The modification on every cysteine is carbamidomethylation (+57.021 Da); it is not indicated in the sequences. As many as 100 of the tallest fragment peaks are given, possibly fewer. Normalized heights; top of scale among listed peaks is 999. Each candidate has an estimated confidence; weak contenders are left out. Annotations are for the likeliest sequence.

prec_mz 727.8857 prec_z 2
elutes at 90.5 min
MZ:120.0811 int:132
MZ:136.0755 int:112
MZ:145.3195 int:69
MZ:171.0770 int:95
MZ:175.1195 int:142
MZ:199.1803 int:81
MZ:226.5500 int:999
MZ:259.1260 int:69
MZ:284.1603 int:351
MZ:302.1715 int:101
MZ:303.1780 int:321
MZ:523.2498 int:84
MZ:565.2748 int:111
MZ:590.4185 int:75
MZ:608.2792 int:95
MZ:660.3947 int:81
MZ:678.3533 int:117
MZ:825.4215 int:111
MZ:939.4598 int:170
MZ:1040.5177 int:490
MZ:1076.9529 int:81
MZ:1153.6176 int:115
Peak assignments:
  175.1195 y1
  303.1780 y3
  565.2748 y5
  678.3533 y6
  825.4215 y7
  939.4598 y8
  1040.5177 y9
  302.1715 b3
  171.0770 b2-H2O
  284.1603 b3-H2O
  120.0811 F immonium
Peptide matches:
#1 STLLTNFIFDGAR: confident
Monoisotopic mass: 1453.7565 Da; Source protein: Translocase of outer membrane 40 kDa subunit (FOMPIDRAFT_1021156, S8G7D9); Protein positions: 60-72

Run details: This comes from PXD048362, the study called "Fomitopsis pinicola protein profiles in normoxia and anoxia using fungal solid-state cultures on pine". The origin of the sample is Fomitopsis pinicola. The digestion used trypsin. MS used: Orbitrap Exploris 480.